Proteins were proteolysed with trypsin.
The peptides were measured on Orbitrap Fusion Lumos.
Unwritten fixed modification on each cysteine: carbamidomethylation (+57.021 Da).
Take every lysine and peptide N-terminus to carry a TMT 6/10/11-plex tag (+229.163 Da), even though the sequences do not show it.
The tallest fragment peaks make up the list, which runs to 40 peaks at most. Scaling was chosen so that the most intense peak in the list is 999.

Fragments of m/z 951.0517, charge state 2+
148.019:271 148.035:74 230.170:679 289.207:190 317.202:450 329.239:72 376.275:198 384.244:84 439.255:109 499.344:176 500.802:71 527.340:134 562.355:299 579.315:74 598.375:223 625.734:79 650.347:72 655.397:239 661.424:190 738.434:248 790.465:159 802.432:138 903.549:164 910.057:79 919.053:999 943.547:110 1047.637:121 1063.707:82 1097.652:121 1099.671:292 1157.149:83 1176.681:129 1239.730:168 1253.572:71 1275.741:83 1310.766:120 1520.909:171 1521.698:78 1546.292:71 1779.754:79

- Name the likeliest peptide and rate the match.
  SPIAGM[+15.9949]PVLEVWK
Confidence: 0.99

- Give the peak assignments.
  m/z 230.170: whole tag
m/z 289.207: a1
m/z 317.202: b1
m/z 376.275: y1
m/z 439.255: int(PVLE)
m/z 499.344: a3
m/z 527.340: b3
m/z 562.355: y2
m/z 598.375: b4
m/z 655.397: b5
m/z 661.424: y3
m/z 738.434: b6-CH4SO
m/z 790.465: y4
m/z 802.432: b6
m/z 903.549: y5
m/z 919.053: precursor-CH4SO++
m/z 1047.637: b9-CH4SO
m/z 1099.671: y7
m/z 1176.681: b10-CH4SO
m/z 1239.730: y9-CH4SO
m/z 1310.766: y10-CH4SO
m/z 1520.909: y12-CH4SO

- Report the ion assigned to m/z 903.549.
  That's y5 at m/z 903.549, in other words the last 5 residues (LEVWK), charge 1+.

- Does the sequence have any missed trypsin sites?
  Missed sites: 0.